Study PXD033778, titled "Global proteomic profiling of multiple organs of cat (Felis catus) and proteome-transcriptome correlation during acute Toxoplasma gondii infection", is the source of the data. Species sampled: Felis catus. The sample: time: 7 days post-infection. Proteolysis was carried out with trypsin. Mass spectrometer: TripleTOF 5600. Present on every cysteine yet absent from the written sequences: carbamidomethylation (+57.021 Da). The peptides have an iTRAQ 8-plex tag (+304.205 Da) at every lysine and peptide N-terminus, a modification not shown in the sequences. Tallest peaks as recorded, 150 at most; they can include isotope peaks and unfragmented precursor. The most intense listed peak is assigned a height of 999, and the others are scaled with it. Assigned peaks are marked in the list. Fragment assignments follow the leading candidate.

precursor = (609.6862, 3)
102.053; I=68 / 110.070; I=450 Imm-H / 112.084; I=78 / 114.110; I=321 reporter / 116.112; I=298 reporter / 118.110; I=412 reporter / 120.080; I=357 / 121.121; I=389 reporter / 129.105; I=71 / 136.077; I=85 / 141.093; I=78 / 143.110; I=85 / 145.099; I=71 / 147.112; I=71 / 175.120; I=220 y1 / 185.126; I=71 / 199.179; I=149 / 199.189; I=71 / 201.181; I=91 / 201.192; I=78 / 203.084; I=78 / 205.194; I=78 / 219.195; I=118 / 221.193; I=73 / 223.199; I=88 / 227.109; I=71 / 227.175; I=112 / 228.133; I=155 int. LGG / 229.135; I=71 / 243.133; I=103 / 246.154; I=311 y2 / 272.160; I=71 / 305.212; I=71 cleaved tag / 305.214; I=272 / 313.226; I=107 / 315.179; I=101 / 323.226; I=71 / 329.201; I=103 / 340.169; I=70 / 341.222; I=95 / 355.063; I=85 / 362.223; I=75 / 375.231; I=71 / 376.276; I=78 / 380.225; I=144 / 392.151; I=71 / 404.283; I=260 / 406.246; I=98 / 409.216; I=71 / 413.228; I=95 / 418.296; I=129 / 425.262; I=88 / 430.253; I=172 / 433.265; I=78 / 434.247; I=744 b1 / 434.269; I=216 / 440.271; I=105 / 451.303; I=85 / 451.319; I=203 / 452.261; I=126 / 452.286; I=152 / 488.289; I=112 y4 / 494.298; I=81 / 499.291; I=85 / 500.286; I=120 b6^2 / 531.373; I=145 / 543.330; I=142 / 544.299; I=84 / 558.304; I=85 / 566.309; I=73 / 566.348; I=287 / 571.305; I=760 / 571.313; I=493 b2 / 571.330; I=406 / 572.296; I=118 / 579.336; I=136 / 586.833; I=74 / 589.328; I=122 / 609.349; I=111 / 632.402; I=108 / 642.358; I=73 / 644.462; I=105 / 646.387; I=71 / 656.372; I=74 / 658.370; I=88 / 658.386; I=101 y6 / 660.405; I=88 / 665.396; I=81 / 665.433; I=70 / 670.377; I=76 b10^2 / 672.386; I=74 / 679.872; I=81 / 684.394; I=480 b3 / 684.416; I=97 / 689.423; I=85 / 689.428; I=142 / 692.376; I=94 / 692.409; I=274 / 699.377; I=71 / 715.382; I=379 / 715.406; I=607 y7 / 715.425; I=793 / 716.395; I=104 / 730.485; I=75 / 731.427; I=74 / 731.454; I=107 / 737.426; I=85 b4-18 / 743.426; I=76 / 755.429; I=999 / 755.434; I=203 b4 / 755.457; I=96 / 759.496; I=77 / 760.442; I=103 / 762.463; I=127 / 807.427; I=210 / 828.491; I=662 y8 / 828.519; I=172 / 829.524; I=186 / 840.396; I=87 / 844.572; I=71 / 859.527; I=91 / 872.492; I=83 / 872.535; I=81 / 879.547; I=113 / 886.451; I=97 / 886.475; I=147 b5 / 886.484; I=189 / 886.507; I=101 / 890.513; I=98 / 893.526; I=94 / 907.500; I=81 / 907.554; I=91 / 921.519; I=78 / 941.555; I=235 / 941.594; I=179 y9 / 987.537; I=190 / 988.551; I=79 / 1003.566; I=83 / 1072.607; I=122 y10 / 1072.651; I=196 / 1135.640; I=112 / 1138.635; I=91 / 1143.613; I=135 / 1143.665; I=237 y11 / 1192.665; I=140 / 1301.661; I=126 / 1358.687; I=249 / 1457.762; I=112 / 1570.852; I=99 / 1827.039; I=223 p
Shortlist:
* EHLAMLLGGLLEAR 99%
Mods: only the fixed ones; Formula: C74[13C]7H139N22[15N]O22S; Backbone bonds with an ion: 11 of 13; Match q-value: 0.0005; From protein: TNF receptor-associated factor (TRAF2, A0ABI8AGM3); Measured neutral mass: 1826.037 Da; Order not fixed by the main ion series: G9-L10, L11-E12